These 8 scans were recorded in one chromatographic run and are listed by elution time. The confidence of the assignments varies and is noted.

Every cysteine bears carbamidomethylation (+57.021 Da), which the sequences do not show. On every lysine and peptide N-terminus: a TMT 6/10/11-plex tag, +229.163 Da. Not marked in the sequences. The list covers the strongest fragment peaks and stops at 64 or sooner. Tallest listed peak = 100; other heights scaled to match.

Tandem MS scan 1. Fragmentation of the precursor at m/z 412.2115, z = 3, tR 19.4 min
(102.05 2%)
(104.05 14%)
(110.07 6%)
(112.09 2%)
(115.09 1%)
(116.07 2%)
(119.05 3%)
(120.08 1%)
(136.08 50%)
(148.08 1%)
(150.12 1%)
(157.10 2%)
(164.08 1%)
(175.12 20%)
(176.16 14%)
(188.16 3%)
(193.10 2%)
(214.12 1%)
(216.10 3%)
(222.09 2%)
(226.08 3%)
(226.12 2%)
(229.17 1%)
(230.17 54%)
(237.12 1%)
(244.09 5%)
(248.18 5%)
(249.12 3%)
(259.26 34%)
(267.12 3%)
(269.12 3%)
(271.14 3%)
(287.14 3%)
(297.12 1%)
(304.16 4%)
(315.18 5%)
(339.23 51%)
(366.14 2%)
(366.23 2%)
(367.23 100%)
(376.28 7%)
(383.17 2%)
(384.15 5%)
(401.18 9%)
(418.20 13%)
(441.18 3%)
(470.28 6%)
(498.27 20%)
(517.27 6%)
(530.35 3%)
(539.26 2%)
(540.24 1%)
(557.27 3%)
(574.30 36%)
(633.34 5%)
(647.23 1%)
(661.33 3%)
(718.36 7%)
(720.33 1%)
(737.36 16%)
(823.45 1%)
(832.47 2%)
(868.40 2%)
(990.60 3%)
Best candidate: HMYGVNER
Chance of being right: 0.99
Intensity explained: 78%
Ions assigned: {"y1": 175.12, "y2": 304.16, "y3": 418.20, "y4": 517.27, "y5": 574.30, "y6": 737.36, "y7": 868.40, "b1": 367.23, "b2": 498.27, "b3": 661.33, "b4": 718.36, "y2-17": 287.14, "y3-17": 401.18, "y5-17": 557.27, "y6-17": 720.33, "a1": 339.23, "a2": 470.28, "a3": 633.34, "int. GV": 157.10, "int. VN": 214.12, "int. NE-28": 216.10, "int. NE-18": 226.08, "int. NE": 244.09, "int. GVN": 271.14, "immonium E": 102.05, "immonium M": 104.05, "immonium H": 110.07, "immonium R-17": 112.09, "immonium Y": 136.08, "intact tag": 230.17}

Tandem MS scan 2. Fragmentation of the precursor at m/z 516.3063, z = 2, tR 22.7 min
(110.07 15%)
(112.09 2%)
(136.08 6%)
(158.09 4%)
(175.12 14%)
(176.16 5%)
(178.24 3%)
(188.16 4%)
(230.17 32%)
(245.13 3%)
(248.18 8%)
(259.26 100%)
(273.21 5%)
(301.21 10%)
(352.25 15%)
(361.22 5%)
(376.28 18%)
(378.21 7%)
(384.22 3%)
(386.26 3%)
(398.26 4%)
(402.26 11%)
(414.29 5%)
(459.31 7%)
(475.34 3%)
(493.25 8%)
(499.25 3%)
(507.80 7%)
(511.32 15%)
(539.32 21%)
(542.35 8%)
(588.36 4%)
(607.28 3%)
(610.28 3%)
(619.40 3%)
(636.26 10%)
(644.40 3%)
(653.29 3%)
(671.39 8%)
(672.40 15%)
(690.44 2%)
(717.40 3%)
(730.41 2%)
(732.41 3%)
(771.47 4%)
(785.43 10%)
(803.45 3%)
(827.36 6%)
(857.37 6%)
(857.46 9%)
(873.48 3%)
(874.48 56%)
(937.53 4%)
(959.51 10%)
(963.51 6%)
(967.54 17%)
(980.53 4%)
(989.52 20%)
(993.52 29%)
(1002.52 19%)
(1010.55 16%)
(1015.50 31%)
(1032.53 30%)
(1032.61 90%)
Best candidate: AIQEVSR
Chance of being right: 0.90
Intensity explained: 13%
Ions assigned: {"y1": 175.12, "y3": 361.22, "b1": 301.21, "b2": 414.29, "b3": 542.35, "b4": 671.39, "y1-17": 158.09, "y2-17": 245.13, "a1": 273.21, "precursor-17^2+": 507.80, "immonium R-17": 112.09, "intact tag": 230.17}

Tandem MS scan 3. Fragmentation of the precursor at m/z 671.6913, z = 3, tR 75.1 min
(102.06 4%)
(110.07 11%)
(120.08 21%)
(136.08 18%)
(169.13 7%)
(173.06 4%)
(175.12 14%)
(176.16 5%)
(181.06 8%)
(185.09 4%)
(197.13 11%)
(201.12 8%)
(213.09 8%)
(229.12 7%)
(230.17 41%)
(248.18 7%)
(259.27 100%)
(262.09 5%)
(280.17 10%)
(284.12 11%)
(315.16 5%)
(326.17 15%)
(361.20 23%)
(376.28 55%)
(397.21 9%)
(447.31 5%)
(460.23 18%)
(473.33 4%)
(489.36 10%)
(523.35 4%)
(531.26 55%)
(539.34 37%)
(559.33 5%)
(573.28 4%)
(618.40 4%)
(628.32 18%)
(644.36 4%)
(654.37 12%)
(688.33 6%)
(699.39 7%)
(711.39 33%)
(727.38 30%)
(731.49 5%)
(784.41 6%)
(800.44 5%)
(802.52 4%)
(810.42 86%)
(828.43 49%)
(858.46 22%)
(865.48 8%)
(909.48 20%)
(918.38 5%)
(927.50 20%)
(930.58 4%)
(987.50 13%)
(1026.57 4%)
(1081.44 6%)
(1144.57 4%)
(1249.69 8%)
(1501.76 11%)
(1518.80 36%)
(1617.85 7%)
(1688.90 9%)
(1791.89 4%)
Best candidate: DDAPVTVVEFGDYK
Chance of being right: 0.99
Intensity explained: 61%
Ions assigned: {"y1": 376.28, "y2": 539.34, "y3": 654.37, "y4": 711.39, "y5": 858.46, "y6": 987.50, "b2": 460.23, "b3": 531.26, "b4": 628.32, "b5": 727.38, "b6": 828.43, "b7": 927.50, "b8": 1026.57, "b6-18": 810.42, "b7-18": 909.48, "a5": 699.39, "a6": 800.44, "int. PV-28": 169.13, "int. GD": 173.06, "int. PV": 197.13, "int. VT": 201.12, "int. VE": 229.12, "int. DAP": 284.12, "immonium E": 102.06, "immonium F": 120.08, "immonium Y": 136.08, "intact tag": 230.17}

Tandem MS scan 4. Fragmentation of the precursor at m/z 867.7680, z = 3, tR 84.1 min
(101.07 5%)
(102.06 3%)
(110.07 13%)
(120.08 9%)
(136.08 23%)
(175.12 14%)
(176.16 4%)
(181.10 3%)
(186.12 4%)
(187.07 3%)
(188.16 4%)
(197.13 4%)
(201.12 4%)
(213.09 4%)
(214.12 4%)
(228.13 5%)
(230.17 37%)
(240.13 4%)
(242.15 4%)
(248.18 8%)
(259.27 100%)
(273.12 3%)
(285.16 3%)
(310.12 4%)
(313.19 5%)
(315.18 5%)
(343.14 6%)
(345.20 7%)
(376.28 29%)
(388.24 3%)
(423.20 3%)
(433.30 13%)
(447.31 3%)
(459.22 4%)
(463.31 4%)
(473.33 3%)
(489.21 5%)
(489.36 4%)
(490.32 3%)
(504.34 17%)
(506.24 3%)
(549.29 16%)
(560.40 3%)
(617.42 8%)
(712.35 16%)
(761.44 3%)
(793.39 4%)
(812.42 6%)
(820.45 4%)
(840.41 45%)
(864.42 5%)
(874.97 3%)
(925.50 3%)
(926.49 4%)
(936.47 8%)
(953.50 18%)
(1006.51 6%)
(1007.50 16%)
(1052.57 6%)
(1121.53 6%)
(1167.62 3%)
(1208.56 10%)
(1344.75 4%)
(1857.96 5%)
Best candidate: DGFYQIVNVQSDAAAVQEFDR
Chance of being right: 0.99
Intensity explained: 44%
Ions assigned: {"y1": 175.12, "y6": 793.39, "y7": 864.42, "y9": 1006.51, "y10": 1121.53, "y11": 1208.56, "b1": 345.20, "b3": 549.29, "b4": 712.35, "b5": 840.41, "b6": 953.50, "b7": 1052.57, "y2-17": 273.12, "b6-17": 936.47, "a5": 812.42, "int. AAA": 214.12, "int. AAV": 242.15, "int. VNV": 313.19, "immonium Q": 101.07, "immonium E": 102.06, "immonium F": 120.08, "immonium Y": 136.08, "intact tag": 230.17}

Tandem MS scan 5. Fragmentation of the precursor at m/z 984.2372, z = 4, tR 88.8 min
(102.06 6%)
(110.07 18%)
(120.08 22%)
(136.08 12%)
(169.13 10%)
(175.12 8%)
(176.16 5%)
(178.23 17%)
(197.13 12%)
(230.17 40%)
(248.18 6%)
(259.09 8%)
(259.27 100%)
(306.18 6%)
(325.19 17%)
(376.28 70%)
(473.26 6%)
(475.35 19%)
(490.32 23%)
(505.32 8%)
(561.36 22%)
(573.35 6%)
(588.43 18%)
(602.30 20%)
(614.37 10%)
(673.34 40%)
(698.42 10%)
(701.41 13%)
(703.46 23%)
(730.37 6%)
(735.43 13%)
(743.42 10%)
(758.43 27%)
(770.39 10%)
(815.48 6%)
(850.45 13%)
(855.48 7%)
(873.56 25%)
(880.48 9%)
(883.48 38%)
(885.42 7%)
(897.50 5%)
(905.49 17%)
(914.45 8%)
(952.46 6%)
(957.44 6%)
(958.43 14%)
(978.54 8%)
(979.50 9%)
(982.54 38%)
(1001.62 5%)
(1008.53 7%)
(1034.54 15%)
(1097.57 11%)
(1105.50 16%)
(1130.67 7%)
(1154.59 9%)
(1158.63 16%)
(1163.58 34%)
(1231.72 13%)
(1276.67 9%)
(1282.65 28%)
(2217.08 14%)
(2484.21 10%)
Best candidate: AYHEIWLDEERVAGTPEEEVEPM(ox)YGPLYLPR
Chance of being right: 0.60
Ions assigned: {"y1": 175.12, "y7": 815.48, "y8": 978.54, "b4": 730.37, "b19": 2484.21, "y10-64": 1158.63, "immonium E": 102.06, "immonium H": 110.07, "immonium Y": 136.08, "intact tag": 230.17}

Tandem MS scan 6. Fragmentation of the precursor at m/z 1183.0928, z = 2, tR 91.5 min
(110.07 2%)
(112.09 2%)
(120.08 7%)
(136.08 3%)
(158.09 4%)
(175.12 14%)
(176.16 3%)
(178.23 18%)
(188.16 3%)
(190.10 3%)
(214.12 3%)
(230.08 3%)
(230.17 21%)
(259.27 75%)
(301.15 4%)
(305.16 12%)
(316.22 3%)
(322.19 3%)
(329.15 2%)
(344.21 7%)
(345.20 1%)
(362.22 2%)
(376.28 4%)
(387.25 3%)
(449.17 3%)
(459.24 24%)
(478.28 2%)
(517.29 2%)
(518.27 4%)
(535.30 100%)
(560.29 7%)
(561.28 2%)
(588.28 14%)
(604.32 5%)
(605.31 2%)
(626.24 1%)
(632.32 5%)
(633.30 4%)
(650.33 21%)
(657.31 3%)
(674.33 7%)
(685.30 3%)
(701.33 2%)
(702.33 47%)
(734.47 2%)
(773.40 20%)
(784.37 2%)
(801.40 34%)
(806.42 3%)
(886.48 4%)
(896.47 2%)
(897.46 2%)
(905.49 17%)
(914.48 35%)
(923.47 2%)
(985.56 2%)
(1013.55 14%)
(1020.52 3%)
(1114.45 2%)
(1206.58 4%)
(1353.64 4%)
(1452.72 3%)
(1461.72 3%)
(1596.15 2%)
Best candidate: NDENVLVFGEDVGVNGGVFR
Chance of being right: 0.90
Intensity explained: 66%
Ions assigned: {"y1": 175.12, "y2": 322.19, "y4": 478.28, "y5": 535.30, "b1": 344.21, "b2": 459.24, "b3": 588.28, "b4": 702.33, "b5": 801.40, "b6": 914.48, "b7": 1013.55, "b11": 1461.72, "y1-17": 158.09, "y2-17": 305.16, "y5-17": 518.27, "y6-17": 632.32, "b4-17": 685.30, "b5-17": 784.37, "b6-18": 896.47, "b6-17": 897.46, "a1": 316.22, "a3": 560.29, "a4": 674.33, "a5": 773.40, "a6": 886.48, "a7": 985.56, "int. NV": 214.12, "int. FGED": 449.17, "immonium R-17": 112.09, "immonium F": 120.08, "intact tag": 230.17}

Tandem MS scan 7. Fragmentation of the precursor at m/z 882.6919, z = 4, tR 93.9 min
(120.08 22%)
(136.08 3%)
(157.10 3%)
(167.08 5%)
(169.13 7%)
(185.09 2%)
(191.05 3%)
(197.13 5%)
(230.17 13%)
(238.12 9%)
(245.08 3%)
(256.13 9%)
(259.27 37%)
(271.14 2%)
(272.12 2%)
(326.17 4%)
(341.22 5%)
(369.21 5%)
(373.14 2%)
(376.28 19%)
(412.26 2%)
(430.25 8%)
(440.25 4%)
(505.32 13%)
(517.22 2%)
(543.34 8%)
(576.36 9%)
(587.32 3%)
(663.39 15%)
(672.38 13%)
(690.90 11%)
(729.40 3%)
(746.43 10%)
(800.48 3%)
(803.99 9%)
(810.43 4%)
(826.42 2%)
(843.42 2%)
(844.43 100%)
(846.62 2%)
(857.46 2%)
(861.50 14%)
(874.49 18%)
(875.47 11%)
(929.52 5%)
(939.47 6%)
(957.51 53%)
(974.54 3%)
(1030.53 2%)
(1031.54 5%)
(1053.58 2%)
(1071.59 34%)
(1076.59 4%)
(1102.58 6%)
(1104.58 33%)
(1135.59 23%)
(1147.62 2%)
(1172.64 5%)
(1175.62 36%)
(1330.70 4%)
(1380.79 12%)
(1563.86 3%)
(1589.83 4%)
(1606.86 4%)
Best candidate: AELEGDIFAPSAIAFDEQSATPVEM(ox)SAEK
Chance of being right: 0.99
Intensity explained: 77%
Ions assigned: {"y1": 376.28, "y2": 505.32, "y3": 576.36, "y4": 663.39, "y5": 810.43, "y6": 939.47, "y8": 1135.59, "b2": 430.25, "b3": 543.34, "b4": 672.38, "b5": 729.40, "b6": 844.43, "b7": 957.51, "b8": 1104.58, "b9": 1175.62, "y5-64": 746.43, "y6-64": 875.47, "y7-64": 974.54, "y8-64": 1071.59, "y9-64": 1172.64, "y11-64": 1330.70, "a7": 929.52, "a8": 1076.59, "a9": 1147.62, "int. PS-28": 157.10, "int. PS-18": 167.08, "int. PV-28": 169.13, "int. PS": 185.09, "int. PV": 197.13, "int. APS-18": 238.12, "int. DE": 245.08, "int. APS": 256.13, "int. PVE": 326.17, "int. PSAI": 369.21, "int. DEQ": 373.14, "int. PSAIA": 440.25, "int. PSAIAF": 587.32, "immonium F": 120.08, "intact tag": 230.17}

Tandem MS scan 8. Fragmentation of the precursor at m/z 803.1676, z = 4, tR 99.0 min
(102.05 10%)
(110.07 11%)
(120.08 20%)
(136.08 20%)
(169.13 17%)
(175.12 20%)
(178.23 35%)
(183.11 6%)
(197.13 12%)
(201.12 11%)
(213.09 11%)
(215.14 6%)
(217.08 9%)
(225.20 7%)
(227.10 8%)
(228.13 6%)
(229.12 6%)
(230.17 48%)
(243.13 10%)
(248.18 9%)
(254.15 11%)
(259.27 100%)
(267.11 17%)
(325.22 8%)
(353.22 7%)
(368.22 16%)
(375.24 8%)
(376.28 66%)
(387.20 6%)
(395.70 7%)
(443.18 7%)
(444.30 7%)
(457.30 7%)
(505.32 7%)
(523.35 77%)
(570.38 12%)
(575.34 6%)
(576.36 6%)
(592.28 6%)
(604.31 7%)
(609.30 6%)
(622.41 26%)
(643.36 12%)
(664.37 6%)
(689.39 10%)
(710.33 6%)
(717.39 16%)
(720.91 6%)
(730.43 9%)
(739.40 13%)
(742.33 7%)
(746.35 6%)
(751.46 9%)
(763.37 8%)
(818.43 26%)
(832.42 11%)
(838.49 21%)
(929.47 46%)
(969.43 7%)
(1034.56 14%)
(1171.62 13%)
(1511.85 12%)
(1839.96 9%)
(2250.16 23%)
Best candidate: TLMNELNEPVPESEIIHSLEEAEK
Chance of being right: 0.90
Intensity explained: 23%
Ions assigned: {"y1": 376.28, "y2": 505.32, "y3": 576.36, "y7": 1034.56, "y8": 1171.62, "y14": 1839.96, "b2": 444.30, "b3": 575.34, "b4": 689.39, "b5": 818.43, "immonium E": 102.05, "immonium H": 110.07, "intact tag": 230.17}

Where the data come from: Derived from Bacillus subtilis PY79. The sample: strain: PY79; material: mature spores; extract: high pH reversed-phase peptide fraction; fraction: 2. Digestion was done with trypsin. The peptides were measured on Orbitrap Fusion.